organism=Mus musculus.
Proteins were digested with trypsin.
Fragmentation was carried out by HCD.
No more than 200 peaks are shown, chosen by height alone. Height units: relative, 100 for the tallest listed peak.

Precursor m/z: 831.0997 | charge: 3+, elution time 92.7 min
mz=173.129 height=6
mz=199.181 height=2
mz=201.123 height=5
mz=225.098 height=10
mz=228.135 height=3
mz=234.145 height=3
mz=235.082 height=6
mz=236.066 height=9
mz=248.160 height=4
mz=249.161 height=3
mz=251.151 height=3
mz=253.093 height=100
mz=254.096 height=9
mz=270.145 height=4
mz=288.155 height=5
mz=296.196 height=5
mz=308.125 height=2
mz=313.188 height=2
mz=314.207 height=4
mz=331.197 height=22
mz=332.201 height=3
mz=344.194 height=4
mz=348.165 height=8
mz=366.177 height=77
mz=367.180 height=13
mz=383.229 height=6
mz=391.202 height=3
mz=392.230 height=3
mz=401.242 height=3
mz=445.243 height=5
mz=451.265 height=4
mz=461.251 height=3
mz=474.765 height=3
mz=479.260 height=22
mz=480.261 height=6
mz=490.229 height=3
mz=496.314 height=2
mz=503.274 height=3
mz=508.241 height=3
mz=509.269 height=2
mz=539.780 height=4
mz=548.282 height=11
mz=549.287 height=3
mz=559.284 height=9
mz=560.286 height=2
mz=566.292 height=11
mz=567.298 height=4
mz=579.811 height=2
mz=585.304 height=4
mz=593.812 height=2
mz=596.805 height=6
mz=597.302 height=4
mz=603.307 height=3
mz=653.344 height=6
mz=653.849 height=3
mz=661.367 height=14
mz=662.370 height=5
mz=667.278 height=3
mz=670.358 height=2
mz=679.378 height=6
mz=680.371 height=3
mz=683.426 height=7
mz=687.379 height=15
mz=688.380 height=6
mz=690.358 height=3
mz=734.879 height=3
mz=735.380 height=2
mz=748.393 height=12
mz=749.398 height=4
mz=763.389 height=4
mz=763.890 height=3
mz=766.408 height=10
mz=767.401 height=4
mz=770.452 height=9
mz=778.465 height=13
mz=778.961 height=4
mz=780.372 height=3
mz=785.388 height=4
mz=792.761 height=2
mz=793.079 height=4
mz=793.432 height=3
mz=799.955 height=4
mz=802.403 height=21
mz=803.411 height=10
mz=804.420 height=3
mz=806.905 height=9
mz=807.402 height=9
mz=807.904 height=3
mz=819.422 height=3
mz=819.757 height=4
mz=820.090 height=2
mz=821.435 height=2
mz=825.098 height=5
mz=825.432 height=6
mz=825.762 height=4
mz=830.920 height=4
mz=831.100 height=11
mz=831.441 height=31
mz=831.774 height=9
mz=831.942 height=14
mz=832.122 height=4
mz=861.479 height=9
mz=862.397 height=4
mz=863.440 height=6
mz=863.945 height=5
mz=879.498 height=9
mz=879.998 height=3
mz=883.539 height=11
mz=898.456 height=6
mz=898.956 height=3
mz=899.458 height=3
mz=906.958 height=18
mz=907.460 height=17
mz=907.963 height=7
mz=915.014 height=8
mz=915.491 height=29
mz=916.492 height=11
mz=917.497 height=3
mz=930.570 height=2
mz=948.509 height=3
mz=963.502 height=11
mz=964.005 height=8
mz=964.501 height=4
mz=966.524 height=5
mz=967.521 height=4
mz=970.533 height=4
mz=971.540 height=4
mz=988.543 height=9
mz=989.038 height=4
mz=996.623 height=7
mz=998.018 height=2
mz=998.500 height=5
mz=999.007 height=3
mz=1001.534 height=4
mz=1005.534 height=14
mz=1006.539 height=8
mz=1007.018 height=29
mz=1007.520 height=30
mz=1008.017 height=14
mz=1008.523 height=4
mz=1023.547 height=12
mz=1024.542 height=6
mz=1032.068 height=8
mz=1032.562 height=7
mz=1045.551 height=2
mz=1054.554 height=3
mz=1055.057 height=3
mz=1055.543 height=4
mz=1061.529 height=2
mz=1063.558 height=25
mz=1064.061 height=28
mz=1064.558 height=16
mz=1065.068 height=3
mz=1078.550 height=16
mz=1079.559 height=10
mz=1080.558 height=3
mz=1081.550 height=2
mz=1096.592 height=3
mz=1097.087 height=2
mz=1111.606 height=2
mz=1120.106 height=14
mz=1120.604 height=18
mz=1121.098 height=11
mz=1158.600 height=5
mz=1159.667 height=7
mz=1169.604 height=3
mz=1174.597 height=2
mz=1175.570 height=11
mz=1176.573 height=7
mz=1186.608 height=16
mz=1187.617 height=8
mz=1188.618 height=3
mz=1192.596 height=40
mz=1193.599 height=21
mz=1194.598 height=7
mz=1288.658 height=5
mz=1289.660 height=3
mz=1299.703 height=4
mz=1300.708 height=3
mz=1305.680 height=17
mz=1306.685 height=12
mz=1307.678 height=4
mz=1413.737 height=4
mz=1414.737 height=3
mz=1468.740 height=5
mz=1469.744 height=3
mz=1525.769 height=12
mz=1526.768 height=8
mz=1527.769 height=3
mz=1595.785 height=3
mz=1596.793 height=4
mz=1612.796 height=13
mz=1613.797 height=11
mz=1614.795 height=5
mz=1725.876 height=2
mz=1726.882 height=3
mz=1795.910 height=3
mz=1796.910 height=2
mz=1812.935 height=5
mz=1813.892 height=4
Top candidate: DHLLSISLSGYINYLDKNNPSK - 0.99
PTMs: none
Chemical formula: C111H175N29O36
Monoisotopic mass: 2490.2755 Da
Explained intensity: 83%
Bond coverage: 20 of 21
Peak assignments:
- 173.129: int LS-CO
- 201.123: int LS
- 225.098: a2+
- 228.135: int IN
- 234.145: y2+
- 235.082: b2-H2O+
- 251.151: int HL
- 253.093: b2+
- 254.096: b2+ isotope
- 270.145: int SIS-H2O
- 288.155: int SIS
- 296.196: int LLS-H2O
- 308.125: int SGY
- 313.188: y3-H2O+
- 314.207: int LLS
- 331.197: y3+
- 332.201: y3+ isotope
- 344.194: y6++
- 348.165: b3-H2O+
- 366.177: b3+
- 367.180: b3+ isotope
- 401.242: int LSIS
- 445.243: y4+
- 451.265: a4+
- 461.251: b4-H2O+
- 474.765: b9-H2O++
- 479.260: b4+
- 480.261: b4+ isotope
- 503.274: b10-H2O++
- 539.780: y9++
- 548.282: b5-H2O+
- 549.287: b5-H2O+ isotope
- 559.284: y5+
- 560.286: y5+ isotope
- 566.292: b5+
- 567.298: b5+ isotope
- 593.812: b11++
- 596.805: y10++
- 597.302: y10++ isotope
- 653.344: y11++
- 653.849: y11++ isotope
- 661.367: b6-H2O+
- 662.370: b6-H2O+ isotope
- 670.358: y6-NH3+
- 679.378: b6+
- 687.379: y6+
- 688.380: y6+ isotope
- 734.879: y12++
- 735.380: y12++ isotope
- 748.393: b7-H2O+
- 749.398: b7-H2O+ isotope
- 763.389: y13++
- 763.890: y13++ isotope
- 766.408: b7+
- 785.388: y7-NH3+
- 792.761: y21+++
- 802.403: y7+
- 803.411: y7+ isotope
- 804.420: y7+ 2nd isotope
- 806.905: y14++
- 807.402: y14++ isotope
- 807.904: y14++ 2nd isotope
- 825.098: parent-H2O+++
- 825.432: parent-H2O+++ isotope
- 825.762: parent-H2O+++ 2nd isotope
- 831.100: parent+++
- 831.441: parent+++ isotope
- 831.774: parent+++ 2nd isotope
- 861.479: b8-H2O+
- 863.440: y15++
- 863.945: y15++ isotope
- 879.498: b8+
- 898.456: y8-NH3+
- 899.458: y8-NH3+ isotope
- 906.958: y16++
- 907.460: y16++ isotope
- 907.963: y16++ 2nd isotope
- 915.491: y8+
- 916.492: y8+ isotope
- 917.497: y8+ 2nd isotope
- 948.509: b9-H2O+
- 963.502: y17++
- 964.005: y17++ isotope
- 964.501: y17++ 2nd isotope
- 966.524: b9+
- 967.521: b9+ isotope
- 998.018: y18-H2O++
- 998.500: y18-NH3++
- 999.007: y18-NH3++ isotope
- 1005.534: b10-H2O+
- 1006.539: b10-H2O+ isotope
- 1007.018: y18++
- 1007.520: y18++ isotope
- 1008.017: y18++ 2nd isotope
- 1008.523: y18++ 3rd isotope
- 1023.547: b10+
- 1024.542: b10+ isotope
- 1054.554: y19-H2O++
- 1055.057: y19-H2O++ isotope
- 1061.529: y9-NH3+
- 1063.558: y19++
- 1064.061: y19++ isotope
- 1064.558: y19++ 2nd isotope
- 1065.068: y19++ 3rd isotope
- 1078.550: y9+
- 1079.559: y9+ isotope
- 1080.558: y9+ 2nd isotope
- 1120.106: y20++
- 1120.604: y20++ isotope
- 1121.098: y20++ 2nd isotope
- 1174.597: y10-H2O+
- 1175.570: y10-NH3+
- 1176.573: y10-NH3+ isotope
- 1186.608: b11+
- 1187.617: b11+ isotope
- 1188.618: b11+ 2nd isotope
- 1192.596: y10+
- 1193.599: y10+ isotope
- 1194.598: y10+ 2nd isotope
- 1288.658: y11-NH3+
- 1289.660: y11-NH3+ isotope
- 1299.703: b12+
- 1300.708: b12+ isotope
- 1305.680: y11+
- 1306.685: y11+ isotope
- 1307.678: y11+ 2nd isotope
- 1413.737: b13+
- 1414.737: b13+ isotope
- 1468.740: y12+
- 1469.744: y12+ isotope
- 1525.769: y13+
- 1526.768: y13+ isotope
- 1527.769: y13+ 2nd isotope
- 1595.785: y14-NH3+
- 1596.793: y14-NH3+ isotope
- 1612.796: y14+
- 1613.797: y14+ isotope
- 1614.795: y14+ 2nd isotope
- 1725.876: y15+
- 1726.882: y15+ isotope
- 1812.935: y16+